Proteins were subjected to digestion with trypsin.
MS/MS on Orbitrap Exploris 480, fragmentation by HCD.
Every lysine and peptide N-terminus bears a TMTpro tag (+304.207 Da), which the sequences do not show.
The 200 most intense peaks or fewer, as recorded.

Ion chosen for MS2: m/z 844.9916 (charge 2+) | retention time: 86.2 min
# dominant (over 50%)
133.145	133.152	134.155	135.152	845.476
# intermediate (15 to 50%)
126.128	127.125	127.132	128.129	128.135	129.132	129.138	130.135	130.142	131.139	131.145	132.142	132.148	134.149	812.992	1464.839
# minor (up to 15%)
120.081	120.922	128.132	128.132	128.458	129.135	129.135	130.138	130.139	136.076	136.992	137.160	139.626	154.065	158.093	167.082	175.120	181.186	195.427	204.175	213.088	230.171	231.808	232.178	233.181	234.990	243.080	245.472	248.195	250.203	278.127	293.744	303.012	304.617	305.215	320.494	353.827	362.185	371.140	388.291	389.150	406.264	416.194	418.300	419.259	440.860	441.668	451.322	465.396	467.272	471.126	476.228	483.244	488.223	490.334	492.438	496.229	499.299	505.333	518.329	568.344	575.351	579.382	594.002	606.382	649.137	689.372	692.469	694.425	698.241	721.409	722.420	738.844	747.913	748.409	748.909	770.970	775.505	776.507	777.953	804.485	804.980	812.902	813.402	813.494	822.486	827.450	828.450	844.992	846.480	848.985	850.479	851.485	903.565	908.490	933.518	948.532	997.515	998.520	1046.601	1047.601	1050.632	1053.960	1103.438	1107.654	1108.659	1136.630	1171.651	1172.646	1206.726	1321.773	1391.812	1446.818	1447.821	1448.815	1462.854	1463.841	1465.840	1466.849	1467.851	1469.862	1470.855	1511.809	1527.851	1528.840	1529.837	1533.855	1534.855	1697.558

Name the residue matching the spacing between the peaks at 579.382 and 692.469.
The gap amounts to 113.087; the matching residue is leucine or isoleucine (L/I) at residue mass 113.084.

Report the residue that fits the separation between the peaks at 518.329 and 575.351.
The separation is 57.022, consistent with glycine (G) at residue mass 57.021.

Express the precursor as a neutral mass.
Neutral mass: 1687.969 Da; formula: (m/z − 1.00728) × 2.

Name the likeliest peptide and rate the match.
NVGFQM(+15.99)LQK, 99%

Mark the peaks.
{"120.08": "imm(F)", "126.13": "tag reporter", "127.13": "tag reporter", "127.13": "tag reporter", "128.13": "tag reporter", "128.13": "tag reporter", "128.13": "tag reporter", "128.14": "tag reporter", "129.13": "tag reporter", "129.14": "tag reporter", "129.14": "tag reporter", "129.14": "tag reporter", "130.14": "tag reporter", "130.14": "tag reporter", "130.14": "tag reporter", "130.14": "tag reporter", "131.14": "tag reporter", "131.15": "tag reporter", "132.14": "tag reporter", "132.15": "tag reporter", "133.15": "tag reporter", "133.15": "tag reporter", "134.15": "tag reporter", "134.16": "tag reporter", "135.15": "tag reporter", "305.22": "cleaved tag", "419.26": "b1+", "451.32": "y1+", "490.33": "a2+", "518.33": "b2+", "575.35": "b3+", "579.38": "y2+", "692.47": "y3+", "694.43": "a4+", "722.42": "b4+", "775.51": "y4-CH4SO+", "776.51": "y4-CH4SO+ M+1", "812.99": "prec-CH4SO++", "813.49": "prec-CH4SO++ M+1", "822.49": "a5+", "844.99": "prec++", "850.48": "b5+", "851.49": "b5+ M+1", "903.57": "y5-CH4SO+", "933.52": "b6-CH4SO+", "997.52": "b6+", "1046.60": "b7-CH4SO+", "1047.60": "b7-CH4SO+ M+1", "1050.63": "y6-CH4SO+", "1107.65": "y7-CH4SO+", "1108.66": "y7-CH4SO+ M+1", "1171.65": "y7+", "1172.65": "y7+ M+1", "1206.73": "y8-CH4SO+"}

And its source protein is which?
SURP and G-patch domain-containing protein 2 (Sugp2, Q8CH09), residues 998 to 1006.

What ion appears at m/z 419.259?
m/z 419.259 = b1+; the first residue (N), charge 1+.